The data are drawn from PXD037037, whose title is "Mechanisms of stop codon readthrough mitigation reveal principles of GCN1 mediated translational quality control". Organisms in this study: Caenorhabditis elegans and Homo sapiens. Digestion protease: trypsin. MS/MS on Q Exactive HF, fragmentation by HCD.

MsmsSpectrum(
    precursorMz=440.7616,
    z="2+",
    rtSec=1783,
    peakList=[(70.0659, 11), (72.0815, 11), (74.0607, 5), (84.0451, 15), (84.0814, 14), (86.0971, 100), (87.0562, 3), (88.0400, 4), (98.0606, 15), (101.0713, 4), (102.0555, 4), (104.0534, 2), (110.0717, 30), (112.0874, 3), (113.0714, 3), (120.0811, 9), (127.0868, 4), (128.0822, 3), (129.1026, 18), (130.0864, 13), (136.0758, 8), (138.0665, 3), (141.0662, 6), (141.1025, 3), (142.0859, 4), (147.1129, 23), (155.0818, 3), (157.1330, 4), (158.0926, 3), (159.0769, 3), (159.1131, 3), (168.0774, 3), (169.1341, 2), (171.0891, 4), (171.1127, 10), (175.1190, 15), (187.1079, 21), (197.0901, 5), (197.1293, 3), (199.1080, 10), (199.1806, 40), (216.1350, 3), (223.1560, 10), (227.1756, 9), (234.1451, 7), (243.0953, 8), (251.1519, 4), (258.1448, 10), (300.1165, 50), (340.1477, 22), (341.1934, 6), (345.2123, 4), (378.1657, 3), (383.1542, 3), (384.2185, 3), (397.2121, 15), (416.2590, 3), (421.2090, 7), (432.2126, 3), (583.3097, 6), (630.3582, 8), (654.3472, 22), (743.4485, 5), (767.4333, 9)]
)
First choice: LLAK(+58.01)YSK
Reliability: 0.75
Measured neutral mass: 879.509 Da
Ions assigned: 84.0814 is immonium K-NH3, 86.0971 is immonium L/I, 129.1026 is y1-H2O+, 130.0864 is y1-NH3+, 136.0758 is immonium Y, 147.1129 is y1+, 199.1806 is a2+, 216.1350 is y2-H2O+, 227.1756 is b2+, 234.1451 is y2+, 384.2185 is y6++, 397.2121 is y3+, 421.2090 is internal AK(+58.01)Y, 583.3097 is y4+, 654.3472 is y5+, 767.4333 is y6+